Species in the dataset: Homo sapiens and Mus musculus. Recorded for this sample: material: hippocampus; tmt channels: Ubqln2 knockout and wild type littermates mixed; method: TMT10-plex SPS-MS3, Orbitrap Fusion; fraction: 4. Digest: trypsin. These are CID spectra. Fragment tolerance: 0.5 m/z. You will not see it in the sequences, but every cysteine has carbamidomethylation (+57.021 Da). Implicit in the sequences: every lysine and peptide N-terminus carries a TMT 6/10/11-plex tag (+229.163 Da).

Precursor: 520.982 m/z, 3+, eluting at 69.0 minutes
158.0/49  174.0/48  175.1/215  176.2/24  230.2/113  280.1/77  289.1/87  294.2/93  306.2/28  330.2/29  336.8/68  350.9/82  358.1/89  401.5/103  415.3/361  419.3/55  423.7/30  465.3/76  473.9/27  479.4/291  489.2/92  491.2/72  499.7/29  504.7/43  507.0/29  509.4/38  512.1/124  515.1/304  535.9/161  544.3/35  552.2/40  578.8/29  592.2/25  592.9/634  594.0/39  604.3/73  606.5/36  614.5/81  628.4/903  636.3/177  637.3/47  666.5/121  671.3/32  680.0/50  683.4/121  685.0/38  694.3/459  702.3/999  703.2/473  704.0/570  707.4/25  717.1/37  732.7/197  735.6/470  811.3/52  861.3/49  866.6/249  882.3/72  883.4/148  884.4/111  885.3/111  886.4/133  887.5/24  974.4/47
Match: KLEQLNAMR
Conf.: near certain
Modifications: only the fixed ones | Formula: C62[13C]8H123N17[15N]2O18S | Calculated mass: 1559.9223 Da | Share of listed intensity explained: 39% | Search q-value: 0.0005 | Precursor neutral mass: 1559.924 Da | Residues the ladder does not order: none
Assignments:
  158.0 y1-NH3
  175.1 y1
  289.1 y2-NH3
  294.2 b1(2+) or y5-NH3(2+)
  306.2 y2
  350.9 b2(2+)
  415.3 b3(2+)
  491.2 y4
  515.1 prec-H2O(3+)
  535.9 b5(2+)
  592.9 b6(2+)
  604.3 y5
  628.4 b7(2+)
  683.4 b2-NH3
  694.3 b8(2+)
  861.3 y7
  974.4 y8